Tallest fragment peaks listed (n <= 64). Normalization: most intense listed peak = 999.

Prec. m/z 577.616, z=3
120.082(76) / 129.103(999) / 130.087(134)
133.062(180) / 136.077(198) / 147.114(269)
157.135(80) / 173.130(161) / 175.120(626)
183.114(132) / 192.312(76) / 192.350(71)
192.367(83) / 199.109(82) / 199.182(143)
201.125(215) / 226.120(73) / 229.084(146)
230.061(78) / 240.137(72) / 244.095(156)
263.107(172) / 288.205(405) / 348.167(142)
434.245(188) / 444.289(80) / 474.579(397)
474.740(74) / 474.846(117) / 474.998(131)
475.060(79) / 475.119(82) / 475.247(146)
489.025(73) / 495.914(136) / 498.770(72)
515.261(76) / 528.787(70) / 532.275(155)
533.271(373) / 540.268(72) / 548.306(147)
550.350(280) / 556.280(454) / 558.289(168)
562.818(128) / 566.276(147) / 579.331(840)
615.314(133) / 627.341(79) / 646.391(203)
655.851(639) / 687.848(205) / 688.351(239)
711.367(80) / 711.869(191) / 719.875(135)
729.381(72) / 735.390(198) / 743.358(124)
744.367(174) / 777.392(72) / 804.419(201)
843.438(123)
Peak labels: 175.12 y1; 229.08 b2; 288.21 y2; 556.28 parent-CH4SO³⁺; 687.85 y11²⁺; 688.35 y11²⁺ 13C; 743.36 y12-NH3²⁺
Proposed peptide: (ac)-ADQGEKENPM(ox)RELR, probability 90%
Molecular formula: C69H115N23O27S
Theoretical neutral mass: 1729.8053 Da
Matched intensity: 18%
Cleavages seen: 4 of 13
Protein's organism: Homo sapiens
Order taken from the database: A1-D2, G4-E12

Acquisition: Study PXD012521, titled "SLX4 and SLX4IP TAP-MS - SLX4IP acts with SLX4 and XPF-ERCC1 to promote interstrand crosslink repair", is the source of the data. Species of origin: Homo sapiens. The digest was prepared with trypsin. Instrument and fragmentation method: Q Exactive, HCD.